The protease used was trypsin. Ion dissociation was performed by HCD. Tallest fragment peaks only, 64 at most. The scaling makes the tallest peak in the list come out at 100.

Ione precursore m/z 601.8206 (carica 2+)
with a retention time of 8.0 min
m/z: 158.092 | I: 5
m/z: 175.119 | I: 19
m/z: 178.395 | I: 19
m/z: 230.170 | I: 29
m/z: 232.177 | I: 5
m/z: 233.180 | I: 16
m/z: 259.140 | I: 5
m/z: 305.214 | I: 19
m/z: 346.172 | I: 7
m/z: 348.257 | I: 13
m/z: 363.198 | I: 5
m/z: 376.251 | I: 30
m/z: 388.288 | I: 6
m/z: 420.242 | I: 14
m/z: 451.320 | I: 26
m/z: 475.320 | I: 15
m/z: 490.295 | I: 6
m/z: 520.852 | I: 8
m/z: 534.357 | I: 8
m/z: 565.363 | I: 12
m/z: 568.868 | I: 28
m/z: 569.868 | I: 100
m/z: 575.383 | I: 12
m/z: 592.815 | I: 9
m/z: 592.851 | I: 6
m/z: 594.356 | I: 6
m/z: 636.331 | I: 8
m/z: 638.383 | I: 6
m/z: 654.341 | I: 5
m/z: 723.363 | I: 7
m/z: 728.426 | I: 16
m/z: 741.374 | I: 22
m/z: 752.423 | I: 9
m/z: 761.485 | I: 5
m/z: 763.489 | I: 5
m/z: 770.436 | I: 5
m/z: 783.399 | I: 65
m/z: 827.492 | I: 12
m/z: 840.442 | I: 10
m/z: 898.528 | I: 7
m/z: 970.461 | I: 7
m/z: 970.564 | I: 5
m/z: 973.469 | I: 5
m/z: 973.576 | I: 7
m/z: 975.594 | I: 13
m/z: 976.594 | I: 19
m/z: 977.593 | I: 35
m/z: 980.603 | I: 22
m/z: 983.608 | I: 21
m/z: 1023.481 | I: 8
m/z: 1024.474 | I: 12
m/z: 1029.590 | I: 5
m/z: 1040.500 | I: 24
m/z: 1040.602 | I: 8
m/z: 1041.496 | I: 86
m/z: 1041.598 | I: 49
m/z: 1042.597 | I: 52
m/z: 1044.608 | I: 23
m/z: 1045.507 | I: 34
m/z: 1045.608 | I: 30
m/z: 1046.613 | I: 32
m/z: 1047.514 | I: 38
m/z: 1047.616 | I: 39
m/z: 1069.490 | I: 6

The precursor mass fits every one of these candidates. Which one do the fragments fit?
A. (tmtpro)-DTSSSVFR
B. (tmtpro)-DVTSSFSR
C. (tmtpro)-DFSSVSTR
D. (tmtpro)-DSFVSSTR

Chosen: C ((tmtpro)-DFSSVSTR). For the b and y ions, the match counts are 3 for A, 3 for B, 8 for C and 6 for D.

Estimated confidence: 99%
Annotation: y1-NH3 158.092 | y1 175.119 | y2-NH3 259.140 | intact tag 305.214 | y3-NH3 346.172 | y3 363.198 | b1 420.242 | precursor-H2O²⁺ 592.815 | y6 636.331 | b3 654.341 | b4-H2O 723.363 | b4 741.374 | y7 783.399 | b5 840.442